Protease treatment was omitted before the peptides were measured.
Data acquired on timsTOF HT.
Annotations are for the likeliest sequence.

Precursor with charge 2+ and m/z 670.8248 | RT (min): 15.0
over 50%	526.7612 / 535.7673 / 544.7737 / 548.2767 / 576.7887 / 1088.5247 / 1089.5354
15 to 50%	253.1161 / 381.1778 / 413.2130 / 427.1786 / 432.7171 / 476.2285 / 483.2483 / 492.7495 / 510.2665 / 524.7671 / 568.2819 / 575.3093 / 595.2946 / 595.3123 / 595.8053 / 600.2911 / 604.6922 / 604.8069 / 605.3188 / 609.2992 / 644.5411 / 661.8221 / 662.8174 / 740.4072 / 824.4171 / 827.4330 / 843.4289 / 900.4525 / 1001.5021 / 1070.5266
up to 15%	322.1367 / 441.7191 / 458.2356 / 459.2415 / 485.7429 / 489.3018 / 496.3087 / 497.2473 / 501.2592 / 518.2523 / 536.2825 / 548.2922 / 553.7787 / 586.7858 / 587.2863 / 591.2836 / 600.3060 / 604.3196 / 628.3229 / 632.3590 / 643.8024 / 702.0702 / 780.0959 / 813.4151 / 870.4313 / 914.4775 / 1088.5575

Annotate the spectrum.
253.1161 = y2+ +FS, 427.1786 = y4+ +SS, 870.4313 = y8+, 548.2767 = y11++ +PGA, 576.7887 = y12++ +G, 740.4072 = b8+, 827.4330 = b9+ +S, 914.4775 = b10+ +S, 1001.5021 = b11+ +S, 501.2592 = b11++, 1088.5247 = b12+ +S, 544.7737 = b12++, 322.1367 = y3-H2O+, 568.2819 = y12-NH3++, 609.2992 = b7-H2O+, 492.7495 = b11-NH3++, 1070.5266 = b12-H2O+, 535.7673 = b12-H2O++, 661.8221 = prec-H2O++, 1089.5354 = b12+ isotope

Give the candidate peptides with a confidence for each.
TSGPGARISSSSFS
Posterior probability: 99%

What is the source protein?
Keratin, type II cytoskeletal 8 (Krt8, P11679), residues 26 to 39.

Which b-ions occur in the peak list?
b8, b9, b10, b11 and b12.

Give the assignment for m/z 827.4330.
Ion b9+ is the peak at m/z 827.4330: the first 9 residues (TSGPGARIS), charge 1+.

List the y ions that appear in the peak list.
y2, y4, y8, y11 and y12.